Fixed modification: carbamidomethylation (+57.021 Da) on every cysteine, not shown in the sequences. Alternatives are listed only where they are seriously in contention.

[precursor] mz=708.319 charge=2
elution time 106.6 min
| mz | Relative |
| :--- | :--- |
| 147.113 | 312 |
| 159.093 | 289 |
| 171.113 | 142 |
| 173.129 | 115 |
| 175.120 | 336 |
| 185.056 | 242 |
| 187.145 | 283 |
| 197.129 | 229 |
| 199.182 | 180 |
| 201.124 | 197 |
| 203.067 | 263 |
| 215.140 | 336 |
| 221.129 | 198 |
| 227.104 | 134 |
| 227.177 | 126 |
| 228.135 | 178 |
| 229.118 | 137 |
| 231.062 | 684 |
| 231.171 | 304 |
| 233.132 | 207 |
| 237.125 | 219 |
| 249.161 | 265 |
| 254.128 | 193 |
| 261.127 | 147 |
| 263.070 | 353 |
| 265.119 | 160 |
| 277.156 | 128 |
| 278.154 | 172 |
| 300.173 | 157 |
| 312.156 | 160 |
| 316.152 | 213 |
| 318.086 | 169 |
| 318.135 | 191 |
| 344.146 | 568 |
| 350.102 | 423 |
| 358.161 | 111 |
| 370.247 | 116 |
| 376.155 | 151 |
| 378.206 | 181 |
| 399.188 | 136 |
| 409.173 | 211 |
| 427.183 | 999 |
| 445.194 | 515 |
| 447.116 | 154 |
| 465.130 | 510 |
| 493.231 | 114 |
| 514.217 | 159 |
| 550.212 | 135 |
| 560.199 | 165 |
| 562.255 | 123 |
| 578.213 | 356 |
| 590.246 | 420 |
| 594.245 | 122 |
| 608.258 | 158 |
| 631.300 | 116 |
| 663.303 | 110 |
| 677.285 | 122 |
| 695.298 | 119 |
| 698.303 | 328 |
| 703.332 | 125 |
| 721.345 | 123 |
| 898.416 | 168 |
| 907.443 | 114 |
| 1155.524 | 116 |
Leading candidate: DDLTYLDSDM(ox)LV (firm, 99%)
Calculated mass: 1414.6174 Da
Matched intensity: 42%
Backbone bonds with an ion: 8 of 11
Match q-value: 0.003
Peptide ends: one end was not made by the enzyme
Residues whose order the peaks leave open: D7-S8, L11-V12
Marked peaks:
a(2)+: 203.067
b(2)+: 231.062
y(2)+: 231.171
a(3)+: 316.152
b(3)+: 344.146
internal-SDM(ox): 350.102
internal-DM(ox)L: 376.155
y(3)+: 378.206
b(4)-H2O+: 427.183
b(4)+: 445.194
internal-DSDM(ox): 465.130
y(4)+: 493.231
y(5)-H2O+: 562.255
b(5)-H2O+: 590.246
b(5)+: 608.258
y(6)-H2O+: 677.285
y(6)+: 695.298
b(6)-H2O+: 703.332
b(6)+: 721.345
y(8)-CH4SO+: 907.443

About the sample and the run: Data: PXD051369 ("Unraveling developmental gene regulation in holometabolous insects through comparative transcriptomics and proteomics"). The sample under study is from Bombyx mori. The sample: material: whole animal; time: pupa, day 3 post-pupation; stage: pupa. Digestion protease: trypsin. Spectra from Orbitrap Exploris 480, fragmentation method HCD.